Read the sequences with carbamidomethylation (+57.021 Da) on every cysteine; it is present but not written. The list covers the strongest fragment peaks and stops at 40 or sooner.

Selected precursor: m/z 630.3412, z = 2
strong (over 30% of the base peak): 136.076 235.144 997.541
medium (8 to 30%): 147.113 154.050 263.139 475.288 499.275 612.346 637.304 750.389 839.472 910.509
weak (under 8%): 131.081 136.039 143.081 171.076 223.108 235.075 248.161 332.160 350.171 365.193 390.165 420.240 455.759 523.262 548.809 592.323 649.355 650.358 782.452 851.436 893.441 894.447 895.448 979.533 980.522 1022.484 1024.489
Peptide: YVSAGGIHNITK, 0.99
Modified residues: none
Chemical formula: C56H90N16O17
Calculated mass: 1258.6670 Da
Matched intensity: 76%
Bonds covered: 9 of 11
Protein match: 60S ribosomal protein L18a (EHI_035600, C4LXZ0)
Species: Entamoeba histolytica
Order not fixed by the main ion series: G6-I7, N9-I10
Interpreted peaks: 147.113 = y1 +K; 248.161 = y2 +T; 475.288 = y4 +NI; 612.346 = y5 +H; 782.452 = y7 +GI; 839.472 = y8 +G; 420.240 = y8^2+; 910.509 = y9 +A; 455.759 = y9^2+; 997.541 = y10 +S; 499.275 = y10^2+; 548.809 = y11^2+ +V; 263.139 = b2 +YV; 350.171 = b3 +S; 979.533 = y10-H2O; 980.522 = y10-NH3; 332.160 = b3-H2O; 235.144 = a2; 365.193 = int IHN; 136.076 = Y immonium

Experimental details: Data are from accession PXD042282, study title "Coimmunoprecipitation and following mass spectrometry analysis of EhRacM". Taxonomy: Entamoeba histolytica HM-1:IMSS. Proteins were proteolysed with trypsin. The mass spectrometer used for acquisition was Orbitrap Fusion Lumos.